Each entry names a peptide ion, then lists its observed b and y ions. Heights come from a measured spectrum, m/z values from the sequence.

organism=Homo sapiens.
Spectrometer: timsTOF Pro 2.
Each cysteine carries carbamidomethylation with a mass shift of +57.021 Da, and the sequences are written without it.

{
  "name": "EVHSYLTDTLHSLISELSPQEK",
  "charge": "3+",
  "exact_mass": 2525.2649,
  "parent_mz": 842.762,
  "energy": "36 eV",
  "mz_values": [366.177,956.007,748.873,692.331,1230.658,917.457,1013.510,501.267,830.425,945.431],
  "intensity_values": [1000,891,721,540,533,527,479,400,291,206],
  "ion": ["b3","y17^2","b13^2","b12^2","y11","y8","b18^2","y4","y7","b8"]
}

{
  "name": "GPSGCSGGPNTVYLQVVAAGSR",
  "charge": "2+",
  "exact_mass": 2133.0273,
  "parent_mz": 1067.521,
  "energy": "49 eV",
  "mz_values": [659.383,660.241,787.442,459.166,546.198,757.293,1234.516,560.315,390.210,1162.658,461.247,1588.844],
  "intensity_values": [1000,925,679,627,589,575,575,567,560,507,403,343],
  "ion": ["y7","b8","y8","b5","b6","b9","b13","y6","y4","y11","y5","y16"]
}

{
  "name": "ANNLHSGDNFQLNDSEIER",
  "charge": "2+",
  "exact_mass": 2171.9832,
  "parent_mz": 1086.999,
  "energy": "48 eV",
  "mz_values": [413.214,1364.644,637.305,862.390,809.354,550.273,1536.693,1623.724,748.347],
  "intensity_values": [1000,708,662,583,576,510,497,384,219],
  "ion": ["b4","y11","b6","y7","b8","b5","y13","y14","y6"]
}

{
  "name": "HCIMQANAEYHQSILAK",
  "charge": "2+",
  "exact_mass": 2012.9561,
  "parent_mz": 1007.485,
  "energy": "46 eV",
  "mz_values": [531.350,855.360,959.531,1055.440,298.097,444.318,670.280,741.317,1218.503,542.221,796.468],
  "intensity_values": [1000,941,874,790,630,546,538,529,462,420,219],
  "ion": ["y5","b7","y8","b9","b2","y4","b5","b6","b10","b4","y7"]
}

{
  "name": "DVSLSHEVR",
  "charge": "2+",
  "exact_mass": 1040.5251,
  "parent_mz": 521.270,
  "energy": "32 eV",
  "mz_values": [540.289,627.321,274.187,415.219,827.437,403.230,740.405,502.251],
  "intensity_values": [1000,854,646,641,601,528,388,219],
  "ion": ["y4","y5","y2","b4","y7","y3","y6","b5"]
}

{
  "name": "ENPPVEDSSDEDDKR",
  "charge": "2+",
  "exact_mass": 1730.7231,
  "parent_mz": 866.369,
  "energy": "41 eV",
  "mz_values": [951.401,303.214,777.337,781.336,537.267,533.268,1066.428,1391.592,1195.471,662.310,864.369,1294.539,438.198,418.241,341.146,666.309,1070.427,868.368,1488.645],
  "intensity_values": [1000,921,680,614,597,557,522,522,496,452,408,408,404,399,382,250,237,162,39],
  "ion": ["y8","y2","y6","b7","b5","y4","y9","y12","y10","y5","y7","y11","b4","y3","b3","b6","b10","b8","y13"]
}

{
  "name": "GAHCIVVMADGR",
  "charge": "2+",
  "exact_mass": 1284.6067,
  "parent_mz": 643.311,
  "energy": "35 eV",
  "mz_values": [747.382,539.240,1020.497,426.155,860.466,648.313,1157.555,638.308],
  "intensity_values": [1000,915,804,582,549,503,471,399],
  "ion": ["y7","b5","y9","b4","y8","y6","y10","b6"]
}

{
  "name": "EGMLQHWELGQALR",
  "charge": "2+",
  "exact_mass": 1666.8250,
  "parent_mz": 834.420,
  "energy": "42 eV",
  "mz_values": [657.404,544.320,1109.585,431.196,786.447,559.254,972.526,882.393],
  "intensity_values": [1000,535,465,461,443,261,230,213],
  "ion": ["y6","y5","y9","b4","y7","b5","y8","b7"]
}